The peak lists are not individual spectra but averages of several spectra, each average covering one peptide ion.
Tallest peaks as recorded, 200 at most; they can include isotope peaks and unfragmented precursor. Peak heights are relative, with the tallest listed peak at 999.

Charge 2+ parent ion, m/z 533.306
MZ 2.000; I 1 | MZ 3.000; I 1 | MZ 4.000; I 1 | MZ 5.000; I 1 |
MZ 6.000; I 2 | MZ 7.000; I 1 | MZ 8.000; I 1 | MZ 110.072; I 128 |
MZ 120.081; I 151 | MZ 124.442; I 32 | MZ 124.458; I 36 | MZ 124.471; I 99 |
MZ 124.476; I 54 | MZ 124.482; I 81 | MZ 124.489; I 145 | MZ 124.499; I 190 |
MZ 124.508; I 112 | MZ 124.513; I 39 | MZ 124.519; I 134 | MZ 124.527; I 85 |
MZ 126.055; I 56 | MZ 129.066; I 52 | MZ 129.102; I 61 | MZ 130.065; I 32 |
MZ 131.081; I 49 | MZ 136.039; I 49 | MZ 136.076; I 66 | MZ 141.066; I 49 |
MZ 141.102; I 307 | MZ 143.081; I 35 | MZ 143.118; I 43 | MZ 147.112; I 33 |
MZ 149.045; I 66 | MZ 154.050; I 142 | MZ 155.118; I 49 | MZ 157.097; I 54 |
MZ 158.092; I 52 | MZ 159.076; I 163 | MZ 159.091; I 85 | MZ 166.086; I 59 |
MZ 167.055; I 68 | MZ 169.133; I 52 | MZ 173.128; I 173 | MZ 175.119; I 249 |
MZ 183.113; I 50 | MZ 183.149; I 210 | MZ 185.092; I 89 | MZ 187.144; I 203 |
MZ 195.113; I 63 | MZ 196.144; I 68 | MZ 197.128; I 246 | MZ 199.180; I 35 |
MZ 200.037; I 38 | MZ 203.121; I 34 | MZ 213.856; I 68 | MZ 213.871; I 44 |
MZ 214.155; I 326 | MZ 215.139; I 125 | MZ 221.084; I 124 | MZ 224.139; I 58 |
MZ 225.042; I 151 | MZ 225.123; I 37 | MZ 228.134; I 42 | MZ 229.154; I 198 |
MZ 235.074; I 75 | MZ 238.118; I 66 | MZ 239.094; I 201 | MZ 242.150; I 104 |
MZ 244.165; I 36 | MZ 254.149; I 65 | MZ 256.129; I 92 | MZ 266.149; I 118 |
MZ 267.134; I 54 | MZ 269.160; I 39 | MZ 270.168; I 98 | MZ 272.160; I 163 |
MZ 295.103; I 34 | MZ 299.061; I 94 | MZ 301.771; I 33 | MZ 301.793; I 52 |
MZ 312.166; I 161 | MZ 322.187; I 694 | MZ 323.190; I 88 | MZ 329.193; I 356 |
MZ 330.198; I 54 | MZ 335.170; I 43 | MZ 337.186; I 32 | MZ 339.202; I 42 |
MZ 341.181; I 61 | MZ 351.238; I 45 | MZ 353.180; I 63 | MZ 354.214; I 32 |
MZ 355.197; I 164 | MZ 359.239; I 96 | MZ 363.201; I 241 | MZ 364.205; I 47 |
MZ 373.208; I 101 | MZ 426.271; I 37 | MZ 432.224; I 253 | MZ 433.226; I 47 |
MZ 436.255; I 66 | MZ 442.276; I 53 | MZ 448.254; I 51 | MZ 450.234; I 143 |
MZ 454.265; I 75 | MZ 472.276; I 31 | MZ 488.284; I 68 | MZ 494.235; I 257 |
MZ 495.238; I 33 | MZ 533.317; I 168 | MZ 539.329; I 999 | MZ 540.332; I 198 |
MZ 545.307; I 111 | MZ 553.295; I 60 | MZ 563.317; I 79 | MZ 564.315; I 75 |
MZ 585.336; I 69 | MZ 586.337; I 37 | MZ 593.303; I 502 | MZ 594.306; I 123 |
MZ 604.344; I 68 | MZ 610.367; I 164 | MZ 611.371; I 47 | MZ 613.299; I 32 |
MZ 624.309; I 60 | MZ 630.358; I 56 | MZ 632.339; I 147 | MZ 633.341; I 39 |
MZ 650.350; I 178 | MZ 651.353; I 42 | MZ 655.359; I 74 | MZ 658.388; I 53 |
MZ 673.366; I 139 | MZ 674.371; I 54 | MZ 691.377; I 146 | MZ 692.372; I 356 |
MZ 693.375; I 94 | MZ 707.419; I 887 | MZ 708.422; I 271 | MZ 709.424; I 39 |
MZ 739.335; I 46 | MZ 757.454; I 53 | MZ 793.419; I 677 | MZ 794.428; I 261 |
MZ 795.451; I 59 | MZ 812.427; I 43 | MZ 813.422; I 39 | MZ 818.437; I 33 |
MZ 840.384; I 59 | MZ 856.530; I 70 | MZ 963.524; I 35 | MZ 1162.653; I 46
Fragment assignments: y1 at 175.12; y3 at 329.19; y4 at 442.28; y5 at 539.33; y5^2+ at 270.17; y6 at 610.37; y7 at 707.42; y7^2+ at 354.21; b2 at 159.08; b3 at 272.16; y1-NH3 at 158.09; y3-NH3 at 312.17; b2-H2O at 141.07; b3-H2O at 254.15; b4-H2O at 341.18; a2 at 131.08; a3 at 244.17; int. SPA-H2O at 238.12; int. SPA at 256.13; int. PAP at 266.15; int. SPAP at 353.18; y3 isotope at 330.20; y5 isotope at 540.33; y6 isotope at 611.37; y7 isotope at 708.42; y7 2nd isotope at 709.42
Sequences that fit:
1. ASLSPAPLPGR: high
Modifications: none
Chemical formula: C47H80N14O14
Bonds covered: 8 of 10

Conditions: In terms of species, the sample is from Escherichia coli. Fragmentation = HCD.